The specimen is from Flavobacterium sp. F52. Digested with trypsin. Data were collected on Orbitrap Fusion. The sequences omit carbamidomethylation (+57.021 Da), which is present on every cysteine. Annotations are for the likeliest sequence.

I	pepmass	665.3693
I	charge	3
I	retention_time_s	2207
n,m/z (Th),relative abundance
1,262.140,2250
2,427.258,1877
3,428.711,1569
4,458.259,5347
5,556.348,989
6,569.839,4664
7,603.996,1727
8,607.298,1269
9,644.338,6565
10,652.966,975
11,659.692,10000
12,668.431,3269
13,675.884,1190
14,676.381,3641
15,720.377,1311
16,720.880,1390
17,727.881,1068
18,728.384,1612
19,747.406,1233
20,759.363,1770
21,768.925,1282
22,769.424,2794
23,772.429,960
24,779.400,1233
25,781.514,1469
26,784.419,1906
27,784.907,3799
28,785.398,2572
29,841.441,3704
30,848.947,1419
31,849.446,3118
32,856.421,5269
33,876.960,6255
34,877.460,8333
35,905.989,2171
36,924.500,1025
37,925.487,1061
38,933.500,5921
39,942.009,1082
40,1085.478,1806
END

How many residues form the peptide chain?
17 residues in total.

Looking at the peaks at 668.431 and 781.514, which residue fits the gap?
The residue matching the gap of 113.083 is leucine or isoleucine (L/I), residue mass 113.084.

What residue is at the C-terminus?
Lysine (K).

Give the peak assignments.
y(2)	262.140
y(7)^2	428.711
y(4)	458.259
b(10)^2	569.839
y(10)^2	607.298
y(5)	644.338
parent-17^3	659.692
b(6)	668.431
b(12)^2	675.884
y(12)^2	720.377
y(12)^2+i	720.880
y(6)	759.363
b(13)^2	768.925
b(7)	781.514
y(13)^2	784.907
y(14)^2	841.441
y(7)	856.421
y(15)^2	876.960
y(15)^2+i	877.460
b(16)^2	924.500
y(16)^2	933.500
y(9)	1085.478

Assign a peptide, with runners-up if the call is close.
1. KLALEILKDNPDWPVDK (confidence 99%)

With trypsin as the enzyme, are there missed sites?
2 left uncut: after K1 and K8.

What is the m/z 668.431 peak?
Ion b(6) is the peak at m/z 668.431: the first 6 residues (KLALEI), charge 1+.

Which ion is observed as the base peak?
At m/z 659.692: parent-17^3, corresponding to the whole peptide after loss of ammonia.